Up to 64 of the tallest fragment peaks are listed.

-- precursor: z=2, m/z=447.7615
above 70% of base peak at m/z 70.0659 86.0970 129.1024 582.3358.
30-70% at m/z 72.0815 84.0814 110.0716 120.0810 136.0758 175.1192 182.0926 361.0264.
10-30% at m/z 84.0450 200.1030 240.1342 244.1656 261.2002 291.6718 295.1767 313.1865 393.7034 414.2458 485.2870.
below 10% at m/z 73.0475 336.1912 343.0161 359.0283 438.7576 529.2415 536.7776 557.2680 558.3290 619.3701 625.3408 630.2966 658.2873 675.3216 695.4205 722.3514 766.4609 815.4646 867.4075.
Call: QALPAAPAR (near certain, 99%)
Explained intensity: 50%
Cleavages seen: 6 of 8
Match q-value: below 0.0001
Protein match: G2 and S phase-expressed protein 1 (Gtse1, Q8R080)
Protein positions: 365-373
Order not shown by the fragments: A6-A8
Assigned peaks:
* 175.1192 = y(1)+
* 414.2458 = y(4)+
* 485.2870 = y(5)+
* 582.3358 = y(6)+
* 291.6718 = y(6)++
* 695.4205 = y(7)+
* 766.4609 = y(8)+
* 200.1030 = b(2)+
* 313.1865 = b(3)+
* 182.0926 = b(2)-H2O+
* 295.1767 = b(3)-H2O+
* 438.7576 = precursor-H2O++
* 240.1342 = PAA internal
* 70.0659 = immonium P
* 84.0450 = immonium Q-NH3
* 86.0970 = immonium L/I

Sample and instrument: The specimen is from Mus musculus. Sample conditions: material: nuclear extract; extract: GFP-trap immunoprecipitate. The proteins were cleaved with trypsin. The peptide ions were fragmented by HCD; the mass spectrometer was Q Exactive HF-X.